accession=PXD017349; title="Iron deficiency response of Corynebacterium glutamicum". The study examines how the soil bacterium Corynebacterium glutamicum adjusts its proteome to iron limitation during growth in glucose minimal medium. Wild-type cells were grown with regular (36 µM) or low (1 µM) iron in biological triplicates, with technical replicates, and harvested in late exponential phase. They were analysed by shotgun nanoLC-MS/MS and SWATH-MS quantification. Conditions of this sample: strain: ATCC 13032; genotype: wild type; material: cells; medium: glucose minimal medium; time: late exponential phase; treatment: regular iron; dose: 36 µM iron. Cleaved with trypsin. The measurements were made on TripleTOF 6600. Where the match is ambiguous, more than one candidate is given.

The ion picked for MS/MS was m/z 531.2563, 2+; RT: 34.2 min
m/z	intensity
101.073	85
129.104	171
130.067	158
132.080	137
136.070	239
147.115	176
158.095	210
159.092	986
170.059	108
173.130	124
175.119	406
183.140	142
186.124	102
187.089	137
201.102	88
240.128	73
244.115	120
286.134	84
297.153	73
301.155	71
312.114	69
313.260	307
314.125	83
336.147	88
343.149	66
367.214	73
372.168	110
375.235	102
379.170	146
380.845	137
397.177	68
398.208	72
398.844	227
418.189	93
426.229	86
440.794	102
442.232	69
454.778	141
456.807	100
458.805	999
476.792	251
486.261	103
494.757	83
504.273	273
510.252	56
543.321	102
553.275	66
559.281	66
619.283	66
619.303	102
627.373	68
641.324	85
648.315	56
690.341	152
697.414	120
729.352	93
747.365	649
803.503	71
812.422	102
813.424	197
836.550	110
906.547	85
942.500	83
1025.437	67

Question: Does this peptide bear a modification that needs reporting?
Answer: None to report.

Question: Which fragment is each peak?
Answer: 101.073 = a(2) | 158.095 = y(1)-NH3 | 159.092 = imm W | 175.119 = y(1) | 301.155 = y(5)-H2O^2 | 372.168 = b(4) | 375.235 = y(3) | 486.261 = y(4)-H2O | 504.273 = y(4) | 619.303 = y(5) | 690.341 = y(6) | 729.352 = y(7)-H2O | 747.365 = y(7)

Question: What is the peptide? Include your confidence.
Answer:
  AGWGADESLR: 99%